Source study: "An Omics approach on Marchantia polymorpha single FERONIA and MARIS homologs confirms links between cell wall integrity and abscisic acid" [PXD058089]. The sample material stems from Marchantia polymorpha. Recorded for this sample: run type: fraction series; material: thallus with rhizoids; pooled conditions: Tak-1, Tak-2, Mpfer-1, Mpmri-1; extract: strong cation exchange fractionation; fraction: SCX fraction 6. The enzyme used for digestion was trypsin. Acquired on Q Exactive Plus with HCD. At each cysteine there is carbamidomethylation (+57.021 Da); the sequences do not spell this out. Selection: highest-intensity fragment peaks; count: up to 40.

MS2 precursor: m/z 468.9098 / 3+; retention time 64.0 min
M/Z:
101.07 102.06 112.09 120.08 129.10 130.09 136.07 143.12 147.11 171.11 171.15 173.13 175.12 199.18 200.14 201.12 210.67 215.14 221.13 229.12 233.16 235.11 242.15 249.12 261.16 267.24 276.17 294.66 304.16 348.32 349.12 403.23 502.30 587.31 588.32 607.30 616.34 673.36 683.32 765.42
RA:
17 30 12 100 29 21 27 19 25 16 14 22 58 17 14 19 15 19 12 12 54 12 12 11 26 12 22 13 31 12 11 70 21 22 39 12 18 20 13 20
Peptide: FLVDQEGNVVER 0.99
Mods: none
Matched intensity: 51%
Bond coverage: 7 of 11
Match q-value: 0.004
From protein: Glutathione peroxidase (AXG93_146s1130, A0A176W7S3)
Position in protein: 142-153
Order not fixed by the main ion series: F1-L2, V3-E6
Matched peaks: imm(Q) at 101.07, imm(E) at 102.06, imm(R-17) at 112.09, imm(F) at 120.08, y1 at 175.12, int(VE-28) at 201.12, int(VE) at 229.12, a2 at 233.16, b2 at 261.16, y2 at 304.16, y3 at 403.23, y4 at 502.30, y5 at 616.34, y6 at 673.36